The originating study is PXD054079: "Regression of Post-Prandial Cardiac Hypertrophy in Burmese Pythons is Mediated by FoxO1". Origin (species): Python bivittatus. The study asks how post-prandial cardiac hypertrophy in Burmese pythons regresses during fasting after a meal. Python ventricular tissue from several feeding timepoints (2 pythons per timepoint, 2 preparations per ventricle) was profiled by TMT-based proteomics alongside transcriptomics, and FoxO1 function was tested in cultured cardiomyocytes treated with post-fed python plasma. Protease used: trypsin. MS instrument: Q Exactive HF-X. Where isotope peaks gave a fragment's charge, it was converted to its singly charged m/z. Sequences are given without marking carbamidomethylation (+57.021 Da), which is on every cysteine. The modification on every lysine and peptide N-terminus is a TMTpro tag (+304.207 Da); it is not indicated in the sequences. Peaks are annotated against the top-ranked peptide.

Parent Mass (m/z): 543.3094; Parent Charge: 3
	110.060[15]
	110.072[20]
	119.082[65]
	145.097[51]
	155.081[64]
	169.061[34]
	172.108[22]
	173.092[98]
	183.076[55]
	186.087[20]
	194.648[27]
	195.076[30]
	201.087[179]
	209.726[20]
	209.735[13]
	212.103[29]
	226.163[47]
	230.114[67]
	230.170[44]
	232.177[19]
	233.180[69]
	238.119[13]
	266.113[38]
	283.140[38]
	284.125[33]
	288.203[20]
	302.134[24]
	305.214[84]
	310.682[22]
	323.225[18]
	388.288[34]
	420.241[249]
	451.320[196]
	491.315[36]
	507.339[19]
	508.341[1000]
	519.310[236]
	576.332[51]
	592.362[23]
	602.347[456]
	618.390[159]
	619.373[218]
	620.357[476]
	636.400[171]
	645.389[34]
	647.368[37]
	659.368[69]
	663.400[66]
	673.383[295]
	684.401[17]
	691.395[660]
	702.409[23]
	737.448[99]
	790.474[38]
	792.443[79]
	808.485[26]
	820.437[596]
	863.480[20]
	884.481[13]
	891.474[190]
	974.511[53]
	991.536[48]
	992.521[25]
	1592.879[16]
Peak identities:
451.320  y1 +K
226.163  y1^2
508.341  y2 +G
636.400  y3 +Q
737.448  y4 +T
808.485  y5 +A
420.241  b1 +D
519.310  b2 +V
620.357  b3 +T
691.395  b4 +A
820.437  b5 +E
891.474  b6 +A
992.521  b7 +T
618.390  y3-18
619.373  y3-17
790.474  y5-18
991.536  y7-17
602.347  b3-18
673.383  b4-18
974.511  b7-18
491.315  a2
592.362  a3
663.400  a4
792.443  a5
863.480  a6
145.097  int TA-28
155.081  int TA-18
173.092  int TA
183.076  int AE-18
186.087  int QG
201.087  int AE
212.103  int TQ-18
230.114  int TQ
284.125  int TAE-18
302.134  int TAE
305.214  tag ion
What it could be:
1) DVTAEATQGK (prob. 0.99)
Modifications: only the fixed ones | Error: -0.6 ppm | Matched intensity: 88% | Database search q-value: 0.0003 | Protein: Nestin (NES, A0A9F2R6X5) | Precursor neutral mass: 1626.906 Da